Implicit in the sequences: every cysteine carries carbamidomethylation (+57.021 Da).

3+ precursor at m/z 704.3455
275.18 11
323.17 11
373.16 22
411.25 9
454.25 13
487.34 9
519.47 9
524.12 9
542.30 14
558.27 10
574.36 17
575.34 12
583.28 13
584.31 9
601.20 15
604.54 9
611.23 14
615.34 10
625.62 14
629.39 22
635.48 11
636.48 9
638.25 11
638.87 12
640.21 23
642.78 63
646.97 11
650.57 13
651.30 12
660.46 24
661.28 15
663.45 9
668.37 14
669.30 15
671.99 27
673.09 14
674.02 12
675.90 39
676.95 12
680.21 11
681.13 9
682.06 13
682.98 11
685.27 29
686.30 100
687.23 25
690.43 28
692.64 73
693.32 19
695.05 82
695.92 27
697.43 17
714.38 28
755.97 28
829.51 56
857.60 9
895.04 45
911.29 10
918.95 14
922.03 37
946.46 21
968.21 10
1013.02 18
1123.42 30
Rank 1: ANHMFIPPSAVNEESPDKK, 0.99
Modified residues: none
Theoretical neutral mass: 2110.0153 Da
Mass error: -0.3 ppm
Bonds covered: 9 of 18
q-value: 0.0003
Measured neutral mass: 2110.015 Da
Labelled peaks: 275.18 is y2; 323.17 is b3; 373.16 is y10+++ or y3-NH3; 454.25 is b4; 487.34 is y4; 574.36 is y5; 583.28 is b11++ or b5-H2O; 601.20 is b5; 642.78 is y17+++; 686.30 is y6-NH3 or a6; 697.43 is b6-NH3; 714.38 is b6; 755.97 is y14++; 829.51 is y15++; 895.04 is y16++; 918.95 is b17++; 946.46 is y8

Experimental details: Conditions of this sample: run type: standard; material: synthetic tryptic peptide pool. Note that the data were acquired on Orbitrap Fusion ETD with CID fragmentation. Fragment m/z values are accurate only to about 0.5. Material: synthetic peptides.